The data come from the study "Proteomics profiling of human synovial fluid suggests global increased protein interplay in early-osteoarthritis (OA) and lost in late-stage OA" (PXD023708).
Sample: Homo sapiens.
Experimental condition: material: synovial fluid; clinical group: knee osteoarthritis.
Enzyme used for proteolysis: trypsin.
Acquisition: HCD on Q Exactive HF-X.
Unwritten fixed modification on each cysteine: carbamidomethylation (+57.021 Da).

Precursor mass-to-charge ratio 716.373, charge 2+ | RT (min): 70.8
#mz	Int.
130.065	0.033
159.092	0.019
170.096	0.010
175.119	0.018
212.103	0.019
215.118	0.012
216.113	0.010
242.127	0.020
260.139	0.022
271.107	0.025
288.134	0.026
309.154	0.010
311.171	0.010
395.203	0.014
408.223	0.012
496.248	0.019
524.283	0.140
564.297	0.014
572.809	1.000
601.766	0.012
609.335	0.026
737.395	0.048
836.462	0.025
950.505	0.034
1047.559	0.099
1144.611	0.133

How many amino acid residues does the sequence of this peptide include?
Residue count: 12.

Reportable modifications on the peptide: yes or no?
No modification to report.

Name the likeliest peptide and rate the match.
WTPPNVQLTGYR, near certain, 99%

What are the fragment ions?
159.092 = W immonium; 175.119 = y1; 212.103 = internal PN; 260.139 = a2; 288.134 = b2; 309.154 = internal PPN; 311.171 = internal PNV; 395.203 = y3; 408.223 = internal PPNV; 496.248 = y4; 524.283 = y9 2+; 564.297 = y10-NH3 2+; 572.809 = y10 2+; 609.335 = y5; 737.395 = y6; 836.462 = y7; 950.505 = y8; 1047.559 = y9; 1144.611 = y10

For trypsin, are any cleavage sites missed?
Missed sites: 0.

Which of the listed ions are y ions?
y1, y3, y4, y5, y6, y7, y8, y9 and y10.

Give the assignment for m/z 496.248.
The signal at m/z 496.248 corresponds to y4, namely the last 4 residues (TGYR), charge 1+.

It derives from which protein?
Fibronectin (FN1, P02751), residues 1833 to 1844.